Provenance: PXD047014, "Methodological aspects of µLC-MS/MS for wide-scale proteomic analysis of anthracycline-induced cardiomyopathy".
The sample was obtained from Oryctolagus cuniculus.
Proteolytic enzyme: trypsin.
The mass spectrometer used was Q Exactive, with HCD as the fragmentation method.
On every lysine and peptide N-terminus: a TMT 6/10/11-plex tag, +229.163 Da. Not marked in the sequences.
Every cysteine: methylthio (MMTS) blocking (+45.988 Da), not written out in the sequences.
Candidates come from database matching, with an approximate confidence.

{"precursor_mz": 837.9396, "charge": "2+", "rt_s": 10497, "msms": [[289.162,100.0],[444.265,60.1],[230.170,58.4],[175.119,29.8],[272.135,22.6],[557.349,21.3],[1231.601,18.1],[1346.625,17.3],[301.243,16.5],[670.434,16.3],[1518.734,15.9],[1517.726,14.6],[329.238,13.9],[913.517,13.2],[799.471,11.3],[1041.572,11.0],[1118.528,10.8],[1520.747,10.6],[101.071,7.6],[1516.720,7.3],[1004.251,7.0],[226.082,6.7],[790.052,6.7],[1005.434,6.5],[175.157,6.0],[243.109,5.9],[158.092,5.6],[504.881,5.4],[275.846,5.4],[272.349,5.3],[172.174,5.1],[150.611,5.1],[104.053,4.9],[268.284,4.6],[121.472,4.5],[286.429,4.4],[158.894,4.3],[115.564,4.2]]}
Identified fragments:
- 175.12: y1 +R
- 289.16: y2 +N
- 1005.43: y8
- 1118.53: y9 +L
- 1231.60: y10 +I
- 1346.63: y11 +D
- 329.24: b1 +V
- 444.27: b2 +D
- 557.35: b3 +I
- 670.43: b4 +L
- 799.47: b5 +E
- 913.52: b6 +N
- 1041.57: b7 +Q
- 158.09: y1-NH3
- 272.14: y2-NH3
- 301.24: a1
- 243.11: int NQ
- 101.07: Imm-Q
- 104.05: Imm-M
- 230.17: intact tag
Best hit: VDILENQVMDNR
How sure: 0.99
Elemental formula: C67[13C]4H120N19[15N]O24S | Mass error: +2.2 ppm | Explained intensity: 79% | Cleavages seen: 9 of 11 | Neutral mass: 1673.865 Da | Order not shown by the fragments: V8-D10